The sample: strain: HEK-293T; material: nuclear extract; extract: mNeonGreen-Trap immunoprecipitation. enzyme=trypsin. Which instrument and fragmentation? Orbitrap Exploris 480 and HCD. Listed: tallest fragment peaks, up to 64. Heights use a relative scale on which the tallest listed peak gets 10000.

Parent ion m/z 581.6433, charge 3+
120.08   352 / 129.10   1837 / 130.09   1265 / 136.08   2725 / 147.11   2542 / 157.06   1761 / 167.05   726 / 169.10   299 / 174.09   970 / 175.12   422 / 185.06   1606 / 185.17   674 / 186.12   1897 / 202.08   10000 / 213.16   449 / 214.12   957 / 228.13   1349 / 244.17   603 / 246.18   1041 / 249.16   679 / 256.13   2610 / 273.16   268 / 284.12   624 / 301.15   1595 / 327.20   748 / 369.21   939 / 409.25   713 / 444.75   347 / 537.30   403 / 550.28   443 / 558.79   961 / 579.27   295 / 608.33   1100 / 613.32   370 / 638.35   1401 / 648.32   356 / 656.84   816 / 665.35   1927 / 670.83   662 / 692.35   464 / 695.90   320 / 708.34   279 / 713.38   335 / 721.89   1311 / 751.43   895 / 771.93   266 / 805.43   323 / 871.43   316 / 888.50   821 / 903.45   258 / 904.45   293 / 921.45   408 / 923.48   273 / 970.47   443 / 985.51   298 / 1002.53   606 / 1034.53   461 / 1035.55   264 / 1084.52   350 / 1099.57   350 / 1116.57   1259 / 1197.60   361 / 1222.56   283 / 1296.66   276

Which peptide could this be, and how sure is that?
SNVLNVNNHITQYVK - near certain

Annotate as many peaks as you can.
  129.10 y1-H2O
  130.09 y1-NH3
  136.08 imm Y
  147.11 y1
  174.09 a2
  185.06 b2-NH3
  185.17 VL-CO internal
  186.12 NV-CO internal
  202.08 b2
  213.16 VL internal
  214.12 NV internal
  228.13 LN internal
  246.18 y2
  273.16 a3
  284.12 b3-NH3
  301.15 b3
  327.20 NVL internal
  409.25 y3
  444.75 y7(2+)
  537.30 y4
  550.28 y9-NH3(2+)
  558.79 y9(2+)
  608.33 y10(2+)
  638.35 y5
  656.84 y11-NH3(2+)
  665.35 y11(2+)
  713.38 y12-NH3(2+)
  721.89 y12(2+)
  751.43 y6
  888.50 y7
  985.51 y8-NH3
  1002.53 y8
  1116.57 y9

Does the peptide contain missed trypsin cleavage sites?
No site was missed.